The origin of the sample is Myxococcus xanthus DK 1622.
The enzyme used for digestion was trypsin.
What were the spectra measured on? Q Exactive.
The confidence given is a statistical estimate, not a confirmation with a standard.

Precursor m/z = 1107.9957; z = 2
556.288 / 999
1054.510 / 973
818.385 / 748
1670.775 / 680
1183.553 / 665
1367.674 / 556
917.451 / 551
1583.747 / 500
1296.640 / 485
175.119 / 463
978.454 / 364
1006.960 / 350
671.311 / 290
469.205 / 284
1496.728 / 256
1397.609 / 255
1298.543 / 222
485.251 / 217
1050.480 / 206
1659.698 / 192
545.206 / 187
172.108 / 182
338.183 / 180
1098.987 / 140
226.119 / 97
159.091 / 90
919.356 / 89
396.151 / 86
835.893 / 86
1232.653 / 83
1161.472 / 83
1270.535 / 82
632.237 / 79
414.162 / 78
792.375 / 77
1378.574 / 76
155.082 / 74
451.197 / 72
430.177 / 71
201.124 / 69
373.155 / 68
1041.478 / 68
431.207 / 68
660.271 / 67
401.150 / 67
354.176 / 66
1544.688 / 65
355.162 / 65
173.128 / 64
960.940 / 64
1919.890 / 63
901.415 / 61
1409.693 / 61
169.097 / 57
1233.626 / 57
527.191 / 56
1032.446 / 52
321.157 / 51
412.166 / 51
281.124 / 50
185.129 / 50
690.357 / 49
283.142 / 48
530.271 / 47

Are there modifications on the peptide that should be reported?
None.

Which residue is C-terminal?
R (arginine).

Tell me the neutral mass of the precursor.
The neutral mass is 2213.977 Da, from (m/z − 1.00728) × 2.

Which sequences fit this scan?
DSGPGMSSEALEHVFDAFYR (firm, 99%)

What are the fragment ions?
{"internal GP": 155.08, "y1": 175.12, "internal AL": 185.13, "y2-NH3": 321.16, "y2": 338.18, "internal PGMS": 373.16, "b5-H2O": 396.15, "b5": 414.16, "y3": 485.25, "b6-H2O": 527.19, "b6": 545.21, "y4": 556.29, "b7": 632.24, "y5": 671.31, "y13++": 792.38, "y6": 818.39, "y14++": 835.89, "y15++": 901.42, "y7": 917.45, "b10": 919.36, "y17++": 978.45, "y18++": 1006.96, "y19-H2O++": 1041.48, "y19++": 1050.48, "y8": 1054.51, "p-H2O++": 1098.99, "b12": 1161.47, "y9": 1183.55, "a13": 1270.54, "y10": 1296.64, "b13": 1298.54, "y11": 1367.67, "b14": 1397.61, "y12": 1496.73, "b15": 1544.69, "y13": 1583.75, "b16": 1659.70, "y14": 1670.78}

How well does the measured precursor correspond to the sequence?
Against the calculated m/z of 1107.9917, the error is +3.6 ppm.

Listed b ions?
b5, b6, b7, b10, b12, b13, b14, b15 and b16.